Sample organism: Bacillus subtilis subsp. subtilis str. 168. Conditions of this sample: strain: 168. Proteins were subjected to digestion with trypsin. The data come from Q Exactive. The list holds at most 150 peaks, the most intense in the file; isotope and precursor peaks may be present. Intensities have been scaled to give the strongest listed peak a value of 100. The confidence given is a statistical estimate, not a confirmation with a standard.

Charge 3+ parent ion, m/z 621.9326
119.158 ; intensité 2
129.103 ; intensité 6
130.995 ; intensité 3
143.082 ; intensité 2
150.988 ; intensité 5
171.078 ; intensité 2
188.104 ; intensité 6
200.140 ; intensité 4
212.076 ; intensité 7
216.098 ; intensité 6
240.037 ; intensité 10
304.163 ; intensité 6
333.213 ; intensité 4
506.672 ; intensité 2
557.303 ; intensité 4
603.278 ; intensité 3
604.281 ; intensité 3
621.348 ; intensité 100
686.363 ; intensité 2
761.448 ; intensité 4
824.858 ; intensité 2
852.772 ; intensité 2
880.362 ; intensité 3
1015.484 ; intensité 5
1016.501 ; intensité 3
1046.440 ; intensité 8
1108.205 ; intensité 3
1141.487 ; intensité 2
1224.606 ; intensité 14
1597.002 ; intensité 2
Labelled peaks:
304.16  y2
1046.44  y9
824.86  y14^2
216.10  b2
188.10  a2
Call: NTDTEEKPEQTGDDER
Confidence in the match: 60%
Could also be: none of these (40%)
Observed mass: 1862.776 Da